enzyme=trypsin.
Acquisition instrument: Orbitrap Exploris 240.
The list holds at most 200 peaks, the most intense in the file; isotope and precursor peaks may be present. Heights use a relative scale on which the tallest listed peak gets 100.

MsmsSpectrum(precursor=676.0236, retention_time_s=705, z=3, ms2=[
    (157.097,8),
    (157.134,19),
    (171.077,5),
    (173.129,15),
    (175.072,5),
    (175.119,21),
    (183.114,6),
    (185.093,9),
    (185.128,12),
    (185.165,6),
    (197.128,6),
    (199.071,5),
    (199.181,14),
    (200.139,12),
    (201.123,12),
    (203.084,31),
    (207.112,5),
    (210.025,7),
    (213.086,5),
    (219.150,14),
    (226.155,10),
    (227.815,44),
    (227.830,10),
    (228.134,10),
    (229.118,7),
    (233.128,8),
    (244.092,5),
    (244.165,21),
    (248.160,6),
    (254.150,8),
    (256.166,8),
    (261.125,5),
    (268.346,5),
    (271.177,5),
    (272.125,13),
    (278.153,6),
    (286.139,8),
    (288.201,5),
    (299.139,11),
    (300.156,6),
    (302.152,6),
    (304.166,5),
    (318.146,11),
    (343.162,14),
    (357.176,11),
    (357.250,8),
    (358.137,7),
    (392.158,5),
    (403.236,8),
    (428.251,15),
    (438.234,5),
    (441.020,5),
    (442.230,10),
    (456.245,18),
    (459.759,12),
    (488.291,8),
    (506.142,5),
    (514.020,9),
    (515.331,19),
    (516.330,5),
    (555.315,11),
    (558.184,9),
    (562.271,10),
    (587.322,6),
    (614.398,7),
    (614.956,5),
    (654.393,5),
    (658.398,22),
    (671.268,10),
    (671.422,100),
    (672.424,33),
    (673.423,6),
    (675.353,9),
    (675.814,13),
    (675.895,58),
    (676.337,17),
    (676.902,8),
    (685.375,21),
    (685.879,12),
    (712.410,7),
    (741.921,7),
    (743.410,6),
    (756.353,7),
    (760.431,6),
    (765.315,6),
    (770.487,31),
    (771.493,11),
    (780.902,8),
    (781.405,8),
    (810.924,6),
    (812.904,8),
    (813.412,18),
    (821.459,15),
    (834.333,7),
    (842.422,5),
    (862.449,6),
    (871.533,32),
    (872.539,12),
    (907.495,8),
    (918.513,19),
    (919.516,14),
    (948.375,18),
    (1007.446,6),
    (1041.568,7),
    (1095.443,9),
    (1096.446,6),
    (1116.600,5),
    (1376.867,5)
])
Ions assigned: y6 (671.422), y6 isotope (672.424), y8 (871.533), y7 (770.487), y1 (175.119), y4 (515.331), a2 (157.134), b5 (456.245), a5 (428.251), internal DGV (272.125), y8 isotope (872.539), b2 (185.128), b6 (555.315), b4 (357.176), y7 isotope (771.493), internal VGA (228.134), internal GVV (256.166), internal LDG (286.139), internal GAND (358.137), y5 (614.398), b3 (300.156), y6 2nd isotope (673.423), b5-H2O (438.234), y6-NH3 (654.393), y2-NH3 (271.177), y2 (288.201), y4 isotope (516.330)
Best candidate: ALDGVVGANDDQTVGVNILR - 0.99
Modified residues: none
Monoisotopic mass: 2025.0491 Da
Mass error: -0.1 ppm
Explained intensity: 34%
Backbone bonds with an ion: 12 of 19
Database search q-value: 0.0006
Measured neutral mass: 2025.049 Da